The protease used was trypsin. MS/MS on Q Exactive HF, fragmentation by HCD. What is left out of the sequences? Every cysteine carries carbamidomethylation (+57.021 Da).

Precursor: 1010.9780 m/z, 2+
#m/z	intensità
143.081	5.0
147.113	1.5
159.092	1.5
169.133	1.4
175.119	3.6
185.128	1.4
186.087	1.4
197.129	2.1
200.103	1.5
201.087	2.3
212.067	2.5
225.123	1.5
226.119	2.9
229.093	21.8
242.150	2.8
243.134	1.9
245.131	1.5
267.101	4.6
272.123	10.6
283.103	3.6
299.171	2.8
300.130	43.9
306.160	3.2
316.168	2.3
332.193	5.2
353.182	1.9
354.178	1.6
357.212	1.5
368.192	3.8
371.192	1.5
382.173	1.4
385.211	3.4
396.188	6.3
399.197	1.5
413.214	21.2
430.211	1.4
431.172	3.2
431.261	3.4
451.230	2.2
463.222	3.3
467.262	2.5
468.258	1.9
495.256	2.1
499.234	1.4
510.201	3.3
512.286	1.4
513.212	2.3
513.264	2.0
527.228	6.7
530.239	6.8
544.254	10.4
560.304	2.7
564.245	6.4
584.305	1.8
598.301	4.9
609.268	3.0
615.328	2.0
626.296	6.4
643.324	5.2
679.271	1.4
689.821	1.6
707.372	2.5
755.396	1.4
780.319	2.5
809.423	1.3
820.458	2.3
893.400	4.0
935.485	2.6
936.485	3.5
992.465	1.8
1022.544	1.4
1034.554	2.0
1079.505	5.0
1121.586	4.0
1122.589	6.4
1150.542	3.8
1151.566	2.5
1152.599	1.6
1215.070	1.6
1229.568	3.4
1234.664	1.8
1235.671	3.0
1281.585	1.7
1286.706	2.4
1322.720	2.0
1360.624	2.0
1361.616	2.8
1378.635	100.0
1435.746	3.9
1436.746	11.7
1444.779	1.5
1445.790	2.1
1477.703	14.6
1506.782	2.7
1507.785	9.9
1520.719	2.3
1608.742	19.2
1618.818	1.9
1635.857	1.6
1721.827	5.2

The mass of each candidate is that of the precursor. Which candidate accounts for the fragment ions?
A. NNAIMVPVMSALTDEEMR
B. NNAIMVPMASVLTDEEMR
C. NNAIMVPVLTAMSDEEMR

B; NNAIMVPMASVLTDEEMR. The matched b and y ions number 17 for A, 20 for B and 15 for C.

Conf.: near certain, 99%
Fragment matches: 1378.635: y12, 300.130: b3, 229.093: b2, 413.214: b4, 1608.742: y14, 1477.703: y13, 544.254: b5, 527.228: b5-NH3, 564.245: y4, 626.296: b6-NH3, 396.188: b4-NH3, 1721.827: y15, 643.324: b6, 1079.505: y9, 893.400: y7, 1150.542: y10, 283.103: b3-NH3, 175.119: y1, 306.160: y2, 299.171: internal-NAI, 1361.616: y12-NH3, 780.319: y6, 212.067: b2-NH3, 316.168: internal-AIM, 197.129: internal-VP, 615.328: a6, 1360.624: y12-H2O, 992.465: y8, 1281.585: y11, 689.821: y12^2, 245.131: internal-IM, 186.087: internal-NA, 169.133: internal-VP-CO, 679.271: y5, 185.128: internal-AI, 430.211: internal-NAIM
Another precursor seems to contribute: AAELQAGGSLSVDLFEVGQK/2 at m/z 1010.02, with 143.081: b2, 147.113: y1, 272.123: b3, 332.193: y3, 385.211: b4, 431.261: y4, 513.264: b5, 560.304: y5, 584.305: b6, 707.372: y6, 820.458: y7, 935.485: y8, 1034.554: y9, 1121.586: y10, 1234.664: y11, 1435.746: y14, 1506.782: y15